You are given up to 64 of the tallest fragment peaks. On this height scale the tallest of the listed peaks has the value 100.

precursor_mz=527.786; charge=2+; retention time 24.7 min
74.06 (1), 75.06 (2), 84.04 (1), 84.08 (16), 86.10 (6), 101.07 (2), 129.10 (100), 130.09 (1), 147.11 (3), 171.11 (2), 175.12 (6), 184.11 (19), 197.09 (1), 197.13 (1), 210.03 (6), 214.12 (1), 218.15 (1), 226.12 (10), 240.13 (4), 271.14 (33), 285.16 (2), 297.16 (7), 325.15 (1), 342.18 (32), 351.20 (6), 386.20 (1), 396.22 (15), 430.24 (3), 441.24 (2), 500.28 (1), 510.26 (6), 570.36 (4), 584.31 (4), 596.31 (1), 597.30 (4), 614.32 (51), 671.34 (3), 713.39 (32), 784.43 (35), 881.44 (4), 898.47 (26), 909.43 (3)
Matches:
  (+57.02)-VNAVSPGPTR: moderate, 80%
Precursor neutral mass: 1053.557 Da
Interpreted peaks: {"y1": 175.12, "y4": 430.24, "y6": 614.32, "y7": 713.39, "y8": 784.43, "y9": 898.47, "b2": 271.14, "b3": 342.18, "b4": 441.24, "y6-H2O": 596.31, "y6-NH3": 597.30, "y9-NH3": 881.44, "b3-NH3": 325.15, "b5-H2O": 510.26, "a1": 129.10, "internal-AV": 171.11, "internal-NAV": 285.16, "immonium T": 74.06}

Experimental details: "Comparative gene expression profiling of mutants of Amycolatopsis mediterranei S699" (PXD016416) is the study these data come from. The sample derives from Amycolatopsis mediterranei S699. Sample details: material: cells. Cleaved with trypsin. These spectra were measured on Q Exactive.